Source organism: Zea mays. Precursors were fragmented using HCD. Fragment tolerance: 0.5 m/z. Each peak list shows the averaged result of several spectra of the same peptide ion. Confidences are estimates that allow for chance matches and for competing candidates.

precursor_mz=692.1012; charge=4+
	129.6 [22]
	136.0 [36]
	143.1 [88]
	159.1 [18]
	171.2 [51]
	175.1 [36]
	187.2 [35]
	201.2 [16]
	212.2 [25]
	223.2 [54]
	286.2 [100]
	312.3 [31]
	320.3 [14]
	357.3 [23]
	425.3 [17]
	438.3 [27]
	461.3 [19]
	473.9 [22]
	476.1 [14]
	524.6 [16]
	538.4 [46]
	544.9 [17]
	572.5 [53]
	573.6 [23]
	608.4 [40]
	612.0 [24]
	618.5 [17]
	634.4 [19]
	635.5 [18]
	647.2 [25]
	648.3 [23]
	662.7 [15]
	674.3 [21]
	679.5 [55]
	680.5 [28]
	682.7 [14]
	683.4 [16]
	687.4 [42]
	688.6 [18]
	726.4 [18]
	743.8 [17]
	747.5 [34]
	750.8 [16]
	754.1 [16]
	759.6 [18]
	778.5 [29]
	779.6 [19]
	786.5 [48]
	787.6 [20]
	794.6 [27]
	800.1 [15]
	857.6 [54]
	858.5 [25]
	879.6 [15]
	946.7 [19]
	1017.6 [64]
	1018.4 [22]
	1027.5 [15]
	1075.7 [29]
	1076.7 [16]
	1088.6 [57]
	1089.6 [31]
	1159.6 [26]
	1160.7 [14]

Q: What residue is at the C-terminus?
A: That is arginine (R).

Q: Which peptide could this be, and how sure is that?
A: GLDVPNVSHVIQAEFAAC(+57.02)AVDFLHR (prob. 0.99)

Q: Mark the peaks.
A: y1 +R = 175.1 | y2 +H = 312.3 | y3 +L = 425.3 | y4 +F = 572.5 | y5 +D = 687.4 | y6 +V = 786.5 | y7 +A = 857.6 | y8 +C(+57.02) = 1017.6 | y9 +A = 1088.6 | y9++ = 544.9 | y10 +A = 1159.6 | y13++ +AEF = 754.1 | b2 +GL = 171.2 | b3 +D = 286.2 | a2 = 143.1 | a4 = 357.3 | y4 isotope = 573.6 | y5 isotope = 688.6 | y6 isotope = 787.6 | y7 isotope = 858.5 | y8 isotope = 1018.4 | y9 isotope = 1089.6 | y10 isotope = 1160.7

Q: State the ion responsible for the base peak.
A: The ion b3 gives the peak at m/z 286.2; it corresponds to the first 3 residues (GLD), charge 1+.

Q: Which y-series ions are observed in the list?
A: y1, y2, y3, y4, y5, y6, y7, y8, y9, y10 and y13.

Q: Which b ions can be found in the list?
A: b2 and b3.

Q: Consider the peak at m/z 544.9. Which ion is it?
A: Assignment for m/z 544.9: y9++, i.e. the last 9 residues (ACAVDFLHR), charge 2+.